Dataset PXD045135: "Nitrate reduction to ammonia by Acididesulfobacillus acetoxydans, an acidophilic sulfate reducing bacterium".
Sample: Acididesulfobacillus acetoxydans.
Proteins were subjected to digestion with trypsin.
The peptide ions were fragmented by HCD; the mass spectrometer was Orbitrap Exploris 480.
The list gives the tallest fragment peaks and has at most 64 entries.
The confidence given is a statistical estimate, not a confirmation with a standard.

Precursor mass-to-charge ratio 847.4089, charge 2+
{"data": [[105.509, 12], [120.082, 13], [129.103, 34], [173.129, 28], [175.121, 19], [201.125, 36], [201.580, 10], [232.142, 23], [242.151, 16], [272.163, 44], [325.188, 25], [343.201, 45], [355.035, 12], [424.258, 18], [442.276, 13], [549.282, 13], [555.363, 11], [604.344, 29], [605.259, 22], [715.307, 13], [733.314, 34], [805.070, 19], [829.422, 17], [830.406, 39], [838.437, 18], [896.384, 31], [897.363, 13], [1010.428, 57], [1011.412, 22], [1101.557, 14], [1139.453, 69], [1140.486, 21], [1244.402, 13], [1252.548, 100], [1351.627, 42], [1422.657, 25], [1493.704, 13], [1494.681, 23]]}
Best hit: TVAAVLENYQEEDGR, probability 99%
Modifications: none; Chemical formula: C71H112N20O28; Share of listed intensity explained: 68%; Bond coverage: 11 of 14; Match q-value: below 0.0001; Protein match: Serine--tRNA ligase (serS, A0A8S0W1T1); Organism: Acididesulfobacillus acetoxydans; Neutral mass: 1692.803 Da; Order not fixed by the main ion series: T1-V2, E11-D13
Peak assignments: {"a2": 173.129, "y1": 175.121, "b2": 201.125, "y2": 232.142, "internal VAA": 242.151, "b3": 272.163, "b4-H2O": 325.188, "b4": 343.201, "b5-H2O": 424.258, "b5": 442.276, "b6": 555.363, "y5": 605.259, "y6-H2O": 715.307, "y6": 733.314, "y7": 896.384, "y8": 1010.428, "y9": 1139.453, "y10": 1252.548, "y11": 1351.627, "y12": 1422.657, "y13": 1493.704}